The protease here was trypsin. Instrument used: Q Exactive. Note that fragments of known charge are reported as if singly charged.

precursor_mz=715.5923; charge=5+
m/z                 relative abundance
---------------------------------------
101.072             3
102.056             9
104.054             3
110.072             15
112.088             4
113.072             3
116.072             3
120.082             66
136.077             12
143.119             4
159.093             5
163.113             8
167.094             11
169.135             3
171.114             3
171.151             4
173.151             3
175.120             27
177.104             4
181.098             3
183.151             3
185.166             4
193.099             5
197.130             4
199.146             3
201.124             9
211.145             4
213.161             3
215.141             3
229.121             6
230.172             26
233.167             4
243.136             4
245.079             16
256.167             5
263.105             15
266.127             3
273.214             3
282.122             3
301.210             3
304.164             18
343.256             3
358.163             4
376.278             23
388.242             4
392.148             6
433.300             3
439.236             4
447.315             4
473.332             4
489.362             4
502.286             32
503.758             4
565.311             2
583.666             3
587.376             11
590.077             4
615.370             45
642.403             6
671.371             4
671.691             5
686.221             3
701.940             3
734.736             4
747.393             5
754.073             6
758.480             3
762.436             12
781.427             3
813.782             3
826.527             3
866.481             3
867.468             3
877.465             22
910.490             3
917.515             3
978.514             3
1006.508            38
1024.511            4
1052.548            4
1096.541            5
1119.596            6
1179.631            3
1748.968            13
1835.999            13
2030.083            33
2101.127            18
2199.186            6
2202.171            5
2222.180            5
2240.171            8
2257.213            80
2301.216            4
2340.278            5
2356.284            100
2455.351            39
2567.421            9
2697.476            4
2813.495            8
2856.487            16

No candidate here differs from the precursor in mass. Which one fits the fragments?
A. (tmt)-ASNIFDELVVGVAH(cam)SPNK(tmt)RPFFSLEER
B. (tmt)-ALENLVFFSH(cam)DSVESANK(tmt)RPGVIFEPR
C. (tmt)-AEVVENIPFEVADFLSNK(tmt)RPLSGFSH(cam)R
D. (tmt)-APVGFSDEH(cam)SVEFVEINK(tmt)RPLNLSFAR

A: (tmt)-ASNIFDELVVGVAH(cam)SPNK(tmt)RPFFSLEER. b and y ions matched in the spectrum: 20 for A, 2 for B, 2 for C and 3 for D.

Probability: 0.90
Labelled peaks:
  175.12 y1
  304.16 y2
  1024.51 y8
  1748.97 y12
  583.67 y12+++
  1836.00 y13
  2030.08 y14
  2101.13 y15
  2257.21 y17
  2356.28 y18
  2455.35 y19
  2697.48 y21
  301.21 b1
  388.24 b2
  502.29 b3
  615.37 b4
  762.44 b5
  877.47 b6
  1006.51 b7
  1119.60 b8
  503.76 y8-H2O++
  866.48 y12-NH3++
  2240.17 y17-NH3
  273.21 a1
  587.38 a4
  978.51 a7
  143.12 int. VA-CO
  171.11 int. VA
  171.15 int. VV-CO
  185.17 int. LV-CO
  199.15 int. VV
  201.12 int. SL
  213.16 int. LV
  215.14 int. EL-CO
  243.14 int. EL
  245.08 int. DE
  256.17 int. VVG
  263.11 int. FD
  266.13 int. AH(cam)
  282.12 int. H(cam)S
  358.16 int. DEL
  392.15 int. FDE
  102.06 E immonium
  110.07 H immonium
  112.09 R-NH3 immonium
  120.08 F immonium
  230.17 tag ion